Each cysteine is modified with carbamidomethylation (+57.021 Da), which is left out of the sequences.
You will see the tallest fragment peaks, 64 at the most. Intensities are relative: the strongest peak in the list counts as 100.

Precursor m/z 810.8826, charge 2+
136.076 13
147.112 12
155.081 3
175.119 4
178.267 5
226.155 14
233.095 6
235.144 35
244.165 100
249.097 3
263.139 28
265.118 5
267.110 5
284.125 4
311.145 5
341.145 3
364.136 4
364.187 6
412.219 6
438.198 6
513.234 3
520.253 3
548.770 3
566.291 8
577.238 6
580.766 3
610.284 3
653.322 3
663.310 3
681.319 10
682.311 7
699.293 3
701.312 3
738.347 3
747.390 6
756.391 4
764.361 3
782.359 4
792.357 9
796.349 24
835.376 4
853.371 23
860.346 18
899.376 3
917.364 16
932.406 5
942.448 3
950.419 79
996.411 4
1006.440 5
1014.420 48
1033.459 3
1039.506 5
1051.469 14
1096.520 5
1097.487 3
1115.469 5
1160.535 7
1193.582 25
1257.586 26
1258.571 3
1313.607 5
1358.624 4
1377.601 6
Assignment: VYTPGPGEKDM(ox)ADPK - fairly high, 90%
Elemental formula: C70H109N17O25S | Matched intensity: 48% | Cleavages seen: 5 of 14 | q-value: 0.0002
Identified fragments:
136.076 13 Imm-Y
147.112 12 y1
155.081 3 ?
175.119 4 ?
178.267 5 ?
226.155 14 y2-18
233.095 6 ?
235.144 35 a2
244.165 100 y2
249.097 3 ?
263.139 28 b2
265.118 5 ?
267.110 5 ?
284.125 4 int(PGE)
311.145 5 ?
341.145 3 int(GPGE)
364.136 4 ?
364.187 6 b3
412.219 6 y4-18
438.198 6 int(PGPGE)
513.234 3 ?
520.253 3 ?
548.770 3 y11-64^2
566.291 8 int(PGPGEK)
577.238 6 ?
580.766 3 y11^2
610.284 3 ?
653.322 3 ?
663.310 3 ?
681.319 10 ?
682.311 7 ?
699.293 3 ?
701.312 3 ?
738.347 3 ?
747.390 6 ?
756.391 4 y7-64
764.361 3 ?
782.359 4 ?
792.357 9 ?
796.349 24 ?
835.376 4 ?
853.371 23 ?
860.346 18 ?
899.376 3 ?
917.364 16 ?
932.406 5 y8-17
942.448 3 y9-64
950.419 79 ?
996.411 4 ?
1006.440 5 ?
1014.420 48 ?
1033.459 3 ?
1039.506 5 y10-64
1051.469 14 ?
1096.520 5 y11-64
1097.487 3 ?
1115.469 5 ?
1160.535 7 y11
1193.582 25 y12-64
1257.586 26 y12
1258.571 3 ?
1313.607 5 b13-64
1358.624 4 y13
1377.601 6 b13

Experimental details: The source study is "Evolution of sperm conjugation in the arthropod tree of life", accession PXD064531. Experimental condition: organism: Cuerna striata; material: spermatostyles (pooled from several males); extract: SDS-PAGE gel slice, in-gel tryptic digest; fraction: gel slice 3. The proteins had been digested by trypsin. The peptides were measured on Orbitrap Fusion Lumos.